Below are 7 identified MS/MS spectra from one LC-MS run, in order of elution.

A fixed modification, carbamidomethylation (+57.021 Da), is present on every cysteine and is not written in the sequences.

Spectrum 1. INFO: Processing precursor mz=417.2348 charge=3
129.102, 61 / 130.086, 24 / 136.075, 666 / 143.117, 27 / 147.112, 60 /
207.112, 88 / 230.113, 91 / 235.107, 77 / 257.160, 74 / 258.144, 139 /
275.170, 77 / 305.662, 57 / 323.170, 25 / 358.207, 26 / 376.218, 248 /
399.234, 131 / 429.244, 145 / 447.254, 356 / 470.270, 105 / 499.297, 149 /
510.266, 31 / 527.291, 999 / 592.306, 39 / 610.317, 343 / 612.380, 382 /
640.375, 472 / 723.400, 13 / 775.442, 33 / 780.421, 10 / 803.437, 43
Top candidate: SFGTIRIAEAGK (high)
Precursor mass error: -0.1 ppm
Matched intensity: 16%
Ion assignments: 499.30 y10-H2O^2; 258.14 y3-NH3; 207.11 a2; 235.11 b2; 275.17 y3; 257.16 y3-H2O; 129.10 y1-H2O; 147.11 y1; 775.44 b7; 323.17 b6-NH3^2; 130.09 y1-NH3

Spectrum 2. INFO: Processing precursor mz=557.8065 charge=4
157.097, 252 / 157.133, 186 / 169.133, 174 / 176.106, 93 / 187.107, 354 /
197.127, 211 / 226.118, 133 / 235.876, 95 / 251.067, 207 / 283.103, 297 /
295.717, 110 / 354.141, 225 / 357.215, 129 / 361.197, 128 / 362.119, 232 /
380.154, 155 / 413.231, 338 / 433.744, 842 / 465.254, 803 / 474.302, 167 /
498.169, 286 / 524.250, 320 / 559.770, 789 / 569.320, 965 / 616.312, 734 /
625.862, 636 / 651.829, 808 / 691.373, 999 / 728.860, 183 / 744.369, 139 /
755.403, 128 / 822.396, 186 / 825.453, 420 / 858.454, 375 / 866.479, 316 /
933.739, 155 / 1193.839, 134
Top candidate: GVLDKSSYQLALQHDVAAGKK (high)
Precursor mass error: +0.4 ppm
Matched intensity: 34%
Ion assignments: 691.37 y19^3; 569.32 y11^2; 625.86 y12^2; 825.45 y8; 858.45 y16^2; 413.23 y8^2; 157.10 b2; 474.30 y5; 357.22 int(LDK)

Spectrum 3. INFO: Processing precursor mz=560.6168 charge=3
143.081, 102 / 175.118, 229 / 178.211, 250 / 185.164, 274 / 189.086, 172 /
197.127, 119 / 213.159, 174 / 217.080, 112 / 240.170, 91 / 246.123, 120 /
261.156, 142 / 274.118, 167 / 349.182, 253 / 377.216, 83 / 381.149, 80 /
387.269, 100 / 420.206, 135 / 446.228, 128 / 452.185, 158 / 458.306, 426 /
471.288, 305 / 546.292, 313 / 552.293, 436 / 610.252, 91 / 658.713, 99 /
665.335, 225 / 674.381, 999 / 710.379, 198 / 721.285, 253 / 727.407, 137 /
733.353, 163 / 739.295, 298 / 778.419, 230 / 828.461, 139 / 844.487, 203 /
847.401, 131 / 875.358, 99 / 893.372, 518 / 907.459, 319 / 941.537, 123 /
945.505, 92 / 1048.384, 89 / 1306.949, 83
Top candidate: DAGHAASEPGITDALVR (very high)
Precursor mass error: +0.7 ppm
Matched intensity: 50%
Ion assignments: 674.38 y6; 893.37 b10; 458.31 y4; 739.30 b8; 185.16 int(LV-CO); 721.29 b8-H2O; 175.12 y1; 844.49 y8; 213.16 int(LV); 189.09 int(SE-CO); 452.19 b5; 941.54 y9; 217.08 int(SE); 143.08 int(AA); 387.27 y3; 875.36 b10-H2O; 610.25 b7; 381.15 b4

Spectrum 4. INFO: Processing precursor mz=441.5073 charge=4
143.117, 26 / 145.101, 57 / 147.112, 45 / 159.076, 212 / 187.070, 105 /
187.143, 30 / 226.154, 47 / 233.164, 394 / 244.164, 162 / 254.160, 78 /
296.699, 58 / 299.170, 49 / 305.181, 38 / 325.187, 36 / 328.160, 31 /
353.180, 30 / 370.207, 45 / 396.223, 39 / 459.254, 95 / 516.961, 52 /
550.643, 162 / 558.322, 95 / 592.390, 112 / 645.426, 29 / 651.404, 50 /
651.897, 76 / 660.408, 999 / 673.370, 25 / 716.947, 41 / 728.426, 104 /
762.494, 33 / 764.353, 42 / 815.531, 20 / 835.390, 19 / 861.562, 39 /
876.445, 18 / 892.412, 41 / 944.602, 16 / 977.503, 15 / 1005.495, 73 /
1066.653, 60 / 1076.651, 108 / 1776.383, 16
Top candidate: ITTRFEEAGLKIVASK (high)
Precursor mass error: +0.7 ppm
Matched intensity: 12%
Ion assignments: 550.64 y15^3; 1005.50 b9; 516.96 y14^3; 147.11 y1; 305.18 y3; 187.14 a2; 645.43 y6; 815.53 y8; 977.50 a9

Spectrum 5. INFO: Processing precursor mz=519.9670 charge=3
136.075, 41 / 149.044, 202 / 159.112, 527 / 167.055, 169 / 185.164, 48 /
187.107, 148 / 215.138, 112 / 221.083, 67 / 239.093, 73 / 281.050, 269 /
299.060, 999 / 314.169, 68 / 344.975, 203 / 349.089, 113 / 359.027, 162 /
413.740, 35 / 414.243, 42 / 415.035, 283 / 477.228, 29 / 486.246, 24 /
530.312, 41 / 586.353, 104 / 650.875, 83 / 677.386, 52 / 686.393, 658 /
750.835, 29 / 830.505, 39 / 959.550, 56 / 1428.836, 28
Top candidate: SVAELVEKLKNEAK (high)
Precursor mass error: +1.2 ppm
Matched intensity: 37%
Ion assignments: 686.39 y12^2; 159.11 a2; 187.11 b2; 586.35 y10^2; 650.88 y11^2; 314.17 int(AEL); 959.55 y8; 677.39 y12-H2O^2; 830.51 y7

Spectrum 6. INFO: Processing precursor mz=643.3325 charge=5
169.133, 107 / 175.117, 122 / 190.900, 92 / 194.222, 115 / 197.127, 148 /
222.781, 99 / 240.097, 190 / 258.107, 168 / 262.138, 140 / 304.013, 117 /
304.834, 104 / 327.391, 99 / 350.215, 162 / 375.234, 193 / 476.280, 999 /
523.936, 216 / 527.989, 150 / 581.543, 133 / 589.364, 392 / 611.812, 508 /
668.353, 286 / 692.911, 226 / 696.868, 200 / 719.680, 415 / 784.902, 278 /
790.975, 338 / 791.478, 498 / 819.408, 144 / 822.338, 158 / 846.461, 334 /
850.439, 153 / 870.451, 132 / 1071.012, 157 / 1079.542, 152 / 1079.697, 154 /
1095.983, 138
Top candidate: VIHVYTHDSIGLGEDGPTHQPIEQLTSLR (high)
Precursor mass error: -0.0 ppm
Matched intensity: 49%
Ion assignments: 476.28 y4; 611.81 b11^2; 719.68 b20^3; 589.36 y5; 846.46 y7; 668.35 b12^2; 696.87 b13^2; 375.23 y3; 240.10 int(EQ-H2O); 258.11 int(EQ); 350.22 b3; 175.12 y1

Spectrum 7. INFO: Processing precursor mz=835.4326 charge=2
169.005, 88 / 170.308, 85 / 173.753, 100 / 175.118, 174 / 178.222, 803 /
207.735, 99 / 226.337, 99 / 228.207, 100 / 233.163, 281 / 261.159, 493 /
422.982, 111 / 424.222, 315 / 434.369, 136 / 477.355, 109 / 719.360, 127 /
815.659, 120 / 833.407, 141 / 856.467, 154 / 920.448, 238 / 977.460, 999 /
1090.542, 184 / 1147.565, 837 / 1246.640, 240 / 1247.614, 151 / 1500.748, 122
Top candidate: FLYVGIGSNSNITER (very high)
Precursor mass error: +2.1 ppm
Matched intensity: 60%
Ion assignments: 977.46 y9; 1147.57 y11; 261.16 b2; 424.22 b3; 233.16 a2; 1246.64 y12; 1090.54 y10; 175.12 y1; 833.41 y7; 719.36 y6

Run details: Proteins were subjected to digestion with trypsin. The instrument was Orbitrap Fusion Lumos, and the fragmentation method was HCD.